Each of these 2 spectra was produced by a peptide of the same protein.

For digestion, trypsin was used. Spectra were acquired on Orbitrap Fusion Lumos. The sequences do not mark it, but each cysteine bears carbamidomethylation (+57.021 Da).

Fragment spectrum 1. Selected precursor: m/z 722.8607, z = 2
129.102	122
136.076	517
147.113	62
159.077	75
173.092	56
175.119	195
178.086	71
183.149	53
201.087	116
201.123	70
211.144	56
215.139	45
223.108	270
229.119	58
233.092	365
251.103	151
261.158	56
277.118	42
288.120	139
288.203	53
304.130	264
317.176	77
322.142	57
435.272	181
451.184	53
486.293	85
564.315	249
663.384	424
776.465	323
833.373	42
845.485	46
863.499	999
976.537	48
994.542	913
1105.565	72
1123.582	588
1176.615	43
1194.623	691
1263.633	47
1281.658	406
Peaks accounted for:
175.119	y1 +R
288.203	y2 +L
435.272	y3 +F
564.315	y4 +E
663.384	y5 +V
776.465	y6 +L
863.499	y7 +S
994.542	y8 +M
1123.582	y9 +E
1194.623	y10 +A
1281.658	y11 +S
251.103	b2 +YS
322.142	b3 +A
451.184	b4 +E
845.485	y7-H2O
976.537	y8-H2O
1105.565	y9-H2O
1176.615	y10-H2O
1263.633	y11-H2O
233.092	b2-H2O
304.130	b3-H2O
223.108	a2
159.077	int SA
173.092	int AE-CO
201.087	int AE
201.123	int SL
229.119	int VE
261.158	int FL
277.118	int EF
288.120	int SAE
136.076	imm Y
Sequences that fit:
#1 YSAEMSLVEFLR (almost certain, 99%)

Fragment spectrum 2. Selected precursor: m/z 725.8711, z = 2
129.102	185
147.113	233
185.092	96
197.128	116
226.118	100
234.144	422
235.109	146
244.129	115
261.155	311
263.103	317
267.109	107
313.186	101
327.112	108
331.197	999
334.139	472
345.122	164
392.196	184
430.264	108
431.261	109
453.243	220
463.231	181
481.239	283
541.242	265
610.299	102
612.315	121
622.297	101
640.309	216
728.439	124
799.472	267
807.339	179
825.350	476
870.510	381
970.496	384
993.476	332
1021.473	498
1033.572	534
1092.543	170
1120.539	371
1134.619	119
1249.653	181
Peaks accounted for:
147.113	y1 +K
234.144	y2 +S
331.197	y3 +P
430.264	y4 +V
970.496	y9
481.239	b4
825.350	b7 +PSC
1021.473	b9 +PV
1120.539	b10 +V
129.102	y1-H2O
313.186	y3-H2O
610.299	y11-NH3^2
197.128	b2-H2O
463.231	b4-H2O
807.339	b7-H2O
453.243	a4
993.476	a9
1092.543	a10
185.092	int PS
267.109	int EH
327.112	int PSC-H2O
345.122	int PSC
541.242	int PSCPV
640.309	int PSCPVV
Sequences that fit:
#1 ITEHPSCPVVPSK (almost certain, 99%)

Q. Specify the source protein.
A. Phosphatidylcholine transfer protein (g.27049, A0A1B6F373, Cuerna arida).

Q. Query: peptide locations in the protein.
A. YSAEMSLVEFLR (164-175), ITEHPSCPVVPSK (314-326).

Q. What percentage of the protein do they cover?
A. The covered part amounts to 25 of 440 residues (6%).